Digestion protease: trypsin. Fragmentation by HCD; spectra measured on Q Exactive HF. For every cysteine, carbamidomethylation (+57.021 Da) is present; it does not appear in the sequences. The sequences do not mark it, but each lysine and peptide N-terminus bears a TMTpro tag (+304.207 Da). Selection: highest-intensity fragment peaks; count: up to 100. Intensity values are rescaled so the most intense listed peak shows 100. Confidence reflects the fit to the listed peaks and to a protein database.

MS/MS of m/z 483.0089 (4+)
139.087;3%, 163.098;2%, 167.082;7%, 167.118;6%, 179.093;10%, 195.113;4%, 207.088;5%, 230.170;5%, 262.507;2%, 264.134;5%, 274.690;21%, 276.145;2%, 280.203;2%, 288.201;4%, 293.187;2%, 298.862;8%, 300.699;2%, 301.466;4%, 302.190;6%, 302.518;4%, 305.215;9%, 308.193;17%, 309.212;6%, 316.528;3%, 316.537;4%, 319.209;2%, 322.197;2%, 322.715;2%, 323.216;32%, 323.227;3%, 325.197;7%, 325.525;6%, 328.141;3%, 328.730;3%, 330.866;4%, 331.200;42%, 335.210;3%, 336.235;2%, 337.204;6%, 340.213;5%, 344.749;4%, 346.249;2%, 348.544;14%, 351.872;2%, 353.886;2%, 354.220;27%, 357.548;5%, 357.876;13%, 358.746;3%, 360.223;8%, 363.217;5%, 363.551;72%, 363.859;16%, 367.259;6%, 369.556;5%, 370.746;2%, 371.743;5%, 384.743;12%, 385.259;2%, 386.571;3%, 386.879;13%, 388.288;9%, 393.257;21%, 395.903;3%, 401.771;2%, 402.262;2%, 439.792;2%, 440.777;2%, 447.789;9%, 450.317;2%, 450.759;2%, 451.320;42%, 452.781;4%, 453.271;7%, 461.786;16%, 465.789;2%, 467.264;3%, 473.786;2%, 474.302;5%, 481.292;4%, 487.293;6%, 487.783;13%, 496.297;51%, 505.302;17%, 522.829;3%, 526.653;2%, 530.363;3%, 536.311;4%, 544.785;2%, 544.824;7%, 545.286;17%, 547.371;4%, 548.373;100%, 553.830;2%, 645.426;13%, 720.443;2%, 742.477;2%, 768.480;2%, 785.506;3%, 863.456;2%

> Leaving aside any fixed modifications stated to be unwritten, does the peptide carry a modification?
Yes, it carries phosphorylation on S4 and phosphorylation on S6.

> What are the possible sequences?
RRVS[Phospho]HS[Phospho]PPPK
Assignment confidence: very strong, 99%

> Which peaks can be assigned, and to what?
m/z 274.690: y2^2
m/z 300.699: b2-17^2
m/z 305.215: whole tag
m/z 309.212: b2^2
m/z 323.216: y3^2
m/z 358.746: b3^2
m/z 371.743: y4^2
m/z 393.257: b4-98^2
m/z 451.320: y1
m/z 461.786: b5-98^2
m/z 530.363: y2-18
m/z 545.286: b6-98^2
m/z 548.373: y2
m/z 645.426: y3
m/z 742.477: y4
m/z 785.506: b4-98

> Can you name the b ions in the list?
b2 and b3.

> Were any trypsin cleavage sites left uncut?
Yes: after R1 and R2 (2 in all).

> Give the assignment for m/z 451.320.
The annotation at m/z 451.320 is y1, which stands for the last residue (K), charge 1+.

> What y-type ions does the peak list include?
y1, y2, y3 and y4.